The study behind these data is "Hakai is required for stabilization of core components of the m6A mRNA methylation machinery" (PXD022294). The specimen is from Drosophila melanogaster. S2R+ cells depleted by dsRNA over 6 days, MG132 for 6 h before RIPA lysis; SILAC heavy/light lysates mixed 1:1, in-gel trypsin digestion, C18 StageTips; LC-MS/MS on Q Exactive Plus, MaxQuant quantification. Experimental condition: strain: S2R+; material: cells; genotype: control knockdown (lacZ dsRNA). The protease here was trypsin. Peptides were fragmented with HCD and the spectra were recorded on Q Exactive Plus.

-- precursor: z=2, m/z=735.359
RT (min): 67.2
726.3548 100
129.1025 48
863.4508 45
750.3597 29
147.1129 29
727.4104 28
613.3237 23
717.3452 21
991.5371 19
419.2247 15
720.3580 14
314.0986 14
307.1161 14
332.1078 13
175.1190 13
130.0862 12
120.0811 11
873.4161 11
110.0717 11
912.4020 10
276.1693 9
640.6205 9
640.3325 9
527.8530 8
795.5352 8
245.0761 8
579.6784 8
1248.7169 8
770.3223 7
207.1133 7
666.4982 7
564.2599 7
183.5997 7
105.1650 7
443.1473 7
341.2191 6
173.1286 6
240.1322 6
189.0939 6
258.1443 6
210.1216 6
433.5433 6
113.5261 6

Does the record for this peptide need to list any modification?
The answer is no.

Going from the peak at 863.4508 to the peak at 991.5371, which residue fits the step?
A gap of 128.0863 fits lysine (K), residue mass 128.0950.

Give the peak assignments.
y1+ +K 147.11 | y4+ +SGQ 419.22 | y7+ +TTE 750.36 | y8+ +L 863.45 | y9+ +K 991.54 | y11++ +SF 613.32 | b2+ +ED 245.08 | b3+ +S 332.11 | b6+ +FKL 720.36 | y1-H2O+ 129.10 | y1-NH3+ 130.09 | y2-NH3+ 258.14 | b3-H2O+ 314.10 | p-H2O++ 726.35 | internal FK 276.17 | F immonium 120.08

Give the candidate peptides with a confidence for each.
EDSFKLTTESGQK (prob. 99%)

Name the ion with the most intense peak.
Ion: p-H2O++. m/z: 726.3548. Corresponds to the whole peptide after loss of water.

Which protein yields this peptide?
Spectrin alpha chain (alpha-Spec, P13395), residues 417 to 429.

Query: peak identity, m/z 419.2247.
m/z: 419.2247 | Ion: y4+ | Description: the last 4 residues (SGQK), charge 1+